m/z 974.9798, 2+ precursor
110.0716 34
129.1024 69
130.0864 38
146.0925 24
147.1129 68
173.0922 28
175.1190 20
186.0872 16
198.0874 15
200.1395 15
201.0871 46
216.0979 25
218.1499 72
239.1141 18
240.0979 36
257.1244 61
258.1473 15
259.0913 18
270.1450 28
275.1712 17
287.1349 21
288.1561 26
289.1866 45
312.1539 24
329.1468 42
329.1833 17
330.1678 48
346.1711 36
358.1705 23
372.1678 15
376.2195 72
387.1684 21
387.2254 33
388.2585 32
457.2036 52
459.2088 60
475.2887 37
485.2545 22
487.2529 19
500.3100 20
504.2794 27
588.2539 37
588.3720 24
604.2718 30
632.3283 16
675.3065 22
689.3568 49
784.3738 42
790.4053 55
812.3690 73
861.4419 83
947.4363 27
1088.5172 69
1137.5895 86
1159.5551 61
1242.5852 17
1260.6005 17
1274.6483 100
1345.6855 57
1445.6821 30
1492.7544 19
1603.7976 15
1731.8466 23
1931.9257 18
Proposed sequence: AEQQFAHYLATGQQSAAK
Match probability: 0.99
Calculated monoisotopic mass: 1947.9439 Da
Precursor mass error: +0.6 ppm
Precursor neutral mass: 1947.945 Da
Matched peaks: 110.0716 imm H | 129.1024 y1-18 | 130.0864 y1-17 | 147.1129 y1 | 173.0922 a2 | 186.0872 GQ internal | 198.0874 QS-18 internal | 200.1395 y2-18 | 201.0871 b2 | 216.0979 QS internal | 218.1499 y2 | 257.1244 QQ internal | 287.1349 TGQ internal | 289.1866 y3 | 329.1468 b3 | 358.1705 ATGQ internal | 372.1678 AHY internal | 376.2195 y4 | 457.2036 b4 | 485.2545 AHYL internal | 487.2529 y5-17 | 504.2794 y5 | 604.2718 b5 | 675.3065 b6 | 689.3568 y7 | 784.3738 a7 | 790.4053 y8 | 812.3690 b7 | 861.4419 y9 | 1088.5172 b9 | 1137.5895 y11 | 1159.5551 b10 | 1242.5852 b11-18 | 1260.6005 b11 | 1274.6483 y12 | 1345.6855 y13 | 1445.6821 b13 | 1492.7544 y14 | 1603.7976 y15-17 | 1731.8466 y16-17

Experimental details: Organisms in this study: Spodoptera frugiperda and Trichoplusia ni. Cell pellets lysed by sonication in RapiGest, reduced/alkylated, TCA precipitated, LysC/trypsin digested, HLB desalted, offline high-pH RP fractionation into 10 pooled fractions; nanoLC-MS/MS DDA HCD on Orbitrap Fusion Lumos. Sample conditions: strain: Sf21; material: cells; extract: tryptic peptides, high pH reversed-phase prefractionated; method: MaxQuant Andromeda peak list, HCD FTMS. The proteins underwent trypsin digestion. Processing: isotope clusters collapsed and converted to charge 1; other peaks left as measured.